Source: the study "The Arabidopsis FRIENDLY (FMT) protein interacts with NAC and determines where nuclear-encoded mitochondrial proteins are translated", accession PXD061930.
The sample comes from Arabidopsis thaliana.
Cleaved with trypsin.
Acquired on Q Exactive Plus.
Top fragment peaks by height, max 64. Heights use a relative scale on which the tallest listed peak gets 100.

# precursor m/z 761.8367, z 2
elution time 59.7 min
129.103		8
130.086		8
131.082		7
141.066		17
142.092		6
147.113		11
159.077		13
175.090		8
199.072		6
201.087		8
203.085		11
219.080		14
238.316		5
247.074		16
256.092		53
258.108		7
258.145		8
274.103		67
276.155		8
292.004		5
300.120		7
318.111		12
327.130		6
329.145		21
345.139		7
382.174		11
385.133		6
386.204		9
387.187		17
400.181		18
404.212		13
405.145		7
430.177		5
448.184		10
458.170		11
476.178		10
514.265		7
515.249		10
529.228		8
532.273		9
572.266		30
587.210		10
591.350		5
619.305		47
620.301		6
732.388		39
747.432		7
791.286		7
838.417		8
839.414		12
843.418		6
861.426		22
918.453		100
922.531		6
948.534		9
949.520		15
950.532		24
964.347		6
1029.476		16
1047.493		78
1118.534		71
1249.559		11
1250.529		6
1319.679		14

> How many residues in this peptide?
Length: 14 residues.

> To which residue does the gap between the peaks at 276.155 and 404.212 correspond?
The spacing comes out at 128.057. That corresponds to glutamine (Q), residue mass 128.059.

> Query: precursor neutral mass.
Applying (m/z − 1.00728) × 2 yields 1521.659 Da.

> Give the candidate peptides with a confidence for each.
GTDMAEGELSQQEK
Confidence: 0.99
Other possibilities: -

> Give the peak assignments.
y1-H2O (129.10) | y1-NH3 (130.09) | a2 (131.08) | b2-H2O (141.07) | y1 (147.11) | b2 (159.08) | internal MA-CO (175.09) | internal AE (201.09) | internal MA (203.09) | internal DM-CO (219.08) | internal DM (247.07) | b3-H2O (256.09) | internal QE (258.11) | y2-H2O (258.15) | b3 (274.10) | y2 (276.16) | internal DMA (318.11) | y3-H2O (386.20) | y3-NH3 (387.19) | y3 (404.21) | b4 (405.15) | a5 (448.18) | b5-H2O (458.17) | b5 (476.18) | y4-H2O (514.27) | y4-NH3 (515.25) | y4 (532.27) | b6-H2O (587.21) | y5 (619.31) | y6 (732.39) | b8 (791.29) | y7-H2O (843.42) | y7 (861.43) | y8 (918.45) | y9-H2O (1029.48) | y9 (1047.49) | y10 (1118.53) | y11 (1249.56)